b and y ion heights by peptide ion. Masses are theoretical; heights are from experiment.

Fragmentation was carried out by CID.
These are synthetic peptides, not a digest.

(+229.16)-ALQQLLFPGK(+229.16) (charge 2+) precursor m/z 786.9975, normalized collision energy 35
(301.207, 14) = b1
(376.276, 18) = y1
(414.291, 17) = b2
(433.297, 9) = y2
(530.350, 100) = y3
(542.350, 39) = b3
(670.409, 39) = b4
(677.418, 45) = y4
(790.502, 5) = y5
(896.577, 47) = b6
(903.586, 13) = y6
(1031.645, 8) = y7
(1043.645, 58) = b7
(1159.704, 7) = y8
(1197.719, 3) = b9
(1272.788, 5) = y9

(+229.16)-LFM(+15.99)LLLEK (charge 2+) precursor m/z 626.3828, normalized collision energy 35
(276.155, 28) = y2
(343.254, 12) = b1
(389.239, 33) = y3
(455.259, 2) = y7++
(490.323, 19) = b2
(502.324, 12) = y4
(615.408, 8) = y5
(637.358, 30) = b3
(750.442, 82) = b4
(762.443, 2) = y6
(863.526, 100) = b5
(909.511, 9) = y7
(976.610, 66) = b6
(1105.653, 53) = b7

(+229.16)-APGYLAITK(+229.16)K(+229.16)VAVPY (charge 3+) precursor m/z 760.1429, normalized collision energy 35
(279.134, 15) = y2
(301.207, 23) = b1
(802.466, 15) = b6
(866.060, 15) = b10++
(915.550, 15) = b7
(951.113, 69) = b12++
(989.611, 69) = y14++
(1000.647, 100) = b13++

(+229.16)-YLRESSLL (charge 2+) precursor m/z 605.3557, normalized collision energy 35
(245.186, 4) = y2
(332.218, 17) = y3
(352.701, 1) = y6++
(393.234, 15) = b1
(396.234, 19) = b4++
(409.243, 2) = y7++
(439.750, 12) = b5++
(483.266, 62) = b6++
(506.318, 18) = b2
(539.808, 100) = b7++
(662.419, 4) = b3
(704.394, 9) = y6
(791.461, 2) = b4
(817.478, 19) = y7
(878.493, 2) = b5
(965.525, 8) = b6
(1078.609, 6) = b7

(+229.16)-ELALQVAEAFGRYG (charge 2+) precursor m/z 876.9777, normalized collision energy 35
(359.213, 28) = b1
(395.204, 2) = y3
(400.190, 2) = y7++
(452.225, 4) = y4
(472.297, 29) = b2
(543.334, 53) = b3
(549.272, 1) = y10++
(599.294, 14) = y5
(605.814, 3) = y11++
(641.333, 2) = y12++
(656.418, 34) = b4
(670.331, 50) = y6
(697.875, 3) = y13++
(757.930, 100) = b12++
(784.477, 75) = b5
(799.373, 22) = y7
(839.462, 25) = b13++
(870.410, 15) = y8
(883.545, 38) = b6
(954.582, 26) = b7
(969.479, 30) = y9
(1083.625, 30) = b8
(1097.537, 35) = y10
(1154.662, 15) = b9
(1210.621, 34) = y11
(1281.659, 23) = y12
(1301.730, 7) = b10
(1358.752, 3) = b11
(1394.743, 20) = y13

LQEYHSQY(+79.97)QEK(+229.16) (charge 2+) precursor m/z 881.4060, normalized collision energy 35
(371.193, 11) = b3
(376.276, 42) = y1
(443.706, 11) = b7++
(505.318, 16) = y2
(534.256, 11) = b4
(546.252, 4) = y6++
(565.221, 1) = b8++
(614.782, 20) = y7++
(629.250, 5) = b9++
(633.377, 21) = y3
(671.315, 44) = b5
(693.772, 12) = b10++
(696.313, 51) = y8++
(758.347, 24) = b6
(824.864, 100) = y10++
(876.407, 9) = y4
(886.405, 3) = b7
(1004.465, 5) = y5
(1091.497, 47) = y6
(1129.435, 6) = b8
(1228.556, 9) = y7
(1257.494, 6) = b9
(1386.536, 1) = b10
(1391.619, 6) = y8
(1520.662, 1) = y9

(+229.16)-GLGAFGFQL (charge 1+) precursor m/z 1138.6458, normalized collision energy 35
(400.276, 11) = b2
(457.297, 22) = b3
(528.334, 40) = b4
(611.319, 1) = y5
(675.403, 45) = b5
(732.424, 46) = b6
(739.377, 1) = y7
(852.461, 4) = y8
(879.493, 75) = b7
(1007.551, 100) = b8

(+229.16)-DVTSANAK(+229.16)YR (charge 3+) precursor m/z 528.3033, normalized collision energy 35
(175.119, 12) = y1
(338.182, 5) = y2
(345.197, 27) = b1
(348.224, 2) = y3++
(383.742, 10) = y4++
(440.764, 7) = y5++
(444.266, 15) = b2
(476.282, 7) = y6++
(519.798, 10) = y7++
(545.313, 12) = b3
(570.322, 22) = y8++
(619.856, 95) = y9++
(623.364, 100) = b8++
(632.345, 17) = b4
(695.440, 5) = y3
(703.382, 15) = b5
(704.895, 63) = b9++
(766.477, 2) = y4
(817.425, 7) = b6
(880.520, 2) = y5
(888.462, 2) = b7

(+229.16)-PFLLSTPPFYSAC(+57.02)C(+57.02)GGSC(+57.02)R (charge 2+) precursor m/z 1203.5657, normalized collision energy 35
(474.291, 16) = b2
(536.225, 1) = y5
(587.375, 27) = b3
(696.255, 2) = y6
(700.460, 30) = b4
(759.800, 4) = y13++
(787.492, 21) = b5
(853.840, 2) = y15++
(856.286, 3) = y7
(888.539, 22) = b6
(910.382, 1) = y16++
(927.323, 3) = y8
(985.592, 2) = b7
(1014.355, 8) = y9
(1177.418, 4) = y10
(1229.713, 2) = b9
(1324.487, 2) = y11
(1392.776, 3) = b10
(1421.540, 9) = y12
(1479.808, 1) = b11
(1518.592, 100) = y13
(1550.846, 1) = b12
(1619.640, 12) = y14
(1706.672, 21) = y15
(1819.756, 12) = y16
(1932.840, 3) = y17

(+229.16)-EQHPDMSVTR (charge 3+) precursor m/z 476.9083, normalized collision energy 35
(175.119, 2) = y1
(276.167, 2) = y2
(312.669, 11) = b3++
(359.213, 11) = b1
(375.235, 4) = y3
(403.197, 100) = y7++
(418.709, 25) = b5++
(462.267, 14) = y4
(484.229, 2) = b6++
(487.271, 19) = b2
(527.745, 7) = b7++
(535.756, 3) = y9++
(577.279, 1) = b8++
(593.308, 27) = y5
(624.330, 63) = b3
(627.803, 1) = b9++
(708.334, 16) = y6
(805.387, 21) = y7